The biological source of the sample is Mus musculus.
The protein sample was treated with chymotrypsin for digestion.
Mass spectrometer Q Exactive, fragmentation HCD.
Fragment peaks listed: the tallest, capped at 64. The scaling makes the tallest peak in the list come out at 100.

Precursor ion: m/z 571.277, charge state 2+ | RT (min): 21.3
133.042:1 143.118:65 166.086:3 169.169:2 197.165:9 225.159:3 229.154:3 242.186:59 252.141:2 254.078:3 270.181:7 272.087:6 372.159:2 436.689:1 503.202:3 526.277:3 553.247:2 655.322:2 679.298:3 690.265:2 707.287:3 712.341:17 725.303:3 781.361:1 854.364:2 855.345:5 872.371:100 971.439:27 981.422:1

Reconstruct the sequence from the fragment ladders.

The precursor, m/z 571.277 with charge state 2+, has neutral mass 1140.539 Da.

For the y series, read from the C-terminus and start from water plus a proton (19.018):
y1 166.086: +147.068 = F
y 526.277: +360.191 = a stretch of undetermined residues
y 655.322: +129.045 = E
y 712.341: +57.019 = G
y 872.371: +160.030 = C(+57.02)
y 971.439: +99.068 = V
Subtracting the last y ion from MH+: 170.11 = L/I with the terminal +57.02

So far the sequence reads [Carbamidomethyl]-LVC[Carbamidomethyl]GE(360.191 Da)F, with masses in place of the unread parts. Mass does not tell L from I, so L stands for either.

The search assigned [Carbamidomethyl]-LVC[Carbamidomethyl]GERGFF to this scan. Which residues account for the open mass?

360.191 Da is RGF, whose residues add up to 360.191.
Whole peptide: calculated 1140.539 Da, measured 1140.539.

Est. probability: 0.85
Peak assignments: 133.042 [immonium C(cam)], 143.118 [a1], 166.086 [y1], 242.186 [a2], 270.181 [b2], 436.689 [y7^2], 503.202 [int. C[Carbamidomethyl]GER], 526.277 [y4], 655.322 [y5], 712.341 [y6], 854.364 [y7-H2O], 855.345 [y7-NH3], 872.371 [y7], 971.439 [y8]